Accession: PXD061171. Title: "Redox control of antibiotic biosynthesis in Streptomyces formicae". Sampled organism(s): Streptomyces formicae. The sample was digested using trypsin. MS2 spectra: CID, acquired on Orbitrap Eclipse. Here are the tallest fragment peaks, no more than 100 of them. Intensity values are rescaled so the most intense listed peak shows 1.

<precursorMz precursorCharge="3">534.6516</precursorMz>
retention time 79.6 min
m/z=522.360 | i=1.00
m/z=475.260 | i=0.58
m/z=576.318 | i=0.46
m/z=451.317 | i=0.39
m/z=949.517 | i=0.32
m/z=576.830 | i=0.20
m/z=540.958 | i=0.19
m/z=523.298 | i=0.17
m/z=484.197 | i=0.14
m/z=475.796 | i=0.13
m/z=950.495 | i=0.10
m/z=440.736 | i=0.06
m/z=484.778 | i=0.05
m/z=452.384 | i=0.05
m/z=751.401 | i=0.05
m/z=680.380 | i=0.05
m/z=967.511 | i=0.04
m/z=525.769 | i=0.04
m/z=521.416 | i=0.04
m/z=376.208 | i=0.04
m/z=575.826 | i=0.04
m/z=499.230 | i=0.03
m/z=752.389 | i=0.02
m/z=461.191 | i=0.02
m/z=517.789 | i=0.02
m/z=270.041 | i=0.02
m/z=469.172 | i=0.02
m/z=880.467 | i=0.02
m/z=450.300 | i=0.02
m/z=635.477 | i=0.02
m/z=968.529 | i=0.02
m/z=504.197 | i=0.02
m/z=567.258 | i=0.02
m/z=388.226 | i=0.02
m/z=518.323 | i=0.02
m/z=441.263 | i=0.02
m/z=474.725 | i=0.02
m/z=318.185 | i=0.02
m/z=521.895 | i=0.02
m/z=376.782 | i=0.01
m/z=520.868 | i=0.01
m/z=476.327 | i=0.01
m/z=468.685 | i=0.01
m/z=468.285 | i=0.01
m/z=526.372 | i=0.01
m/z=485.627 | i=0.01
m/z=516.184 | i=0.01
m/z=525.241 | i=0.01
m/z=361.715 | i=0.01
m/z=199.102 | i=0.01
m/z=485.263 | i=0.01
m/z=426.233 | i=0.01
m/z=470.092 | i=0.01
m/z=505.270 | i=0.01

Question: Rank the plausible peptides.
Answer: (tmtpro)-DFLAESIAK(tmtpro)
Probability: 99%
Runners-up: n/a

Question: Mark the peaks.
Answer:
| m/z | ion |
|---|---|
| 451.317 | y1 |
| 522.360 | y2 |
| 518.323 | y7^2+ |
| 680.380 | b3 |
| 751.401 | b4 |
| 880.467 | b5 |
| 967.511 | b6 |
| 949.517 | b6-H2O |
| 968.529 | b6 iso1 |

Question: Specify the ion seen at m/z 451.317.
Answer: Identity of m/z 451.317: y1 - the last residue (K), charge 1+.

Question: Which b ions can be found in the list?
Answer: b3, b4, b5 and b6.

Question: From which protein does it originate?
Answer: 3-methylmercaptopropionyl-CoA ligase (DmdB) (KY5_3951c, A0A291QB85), residues 501 to 509.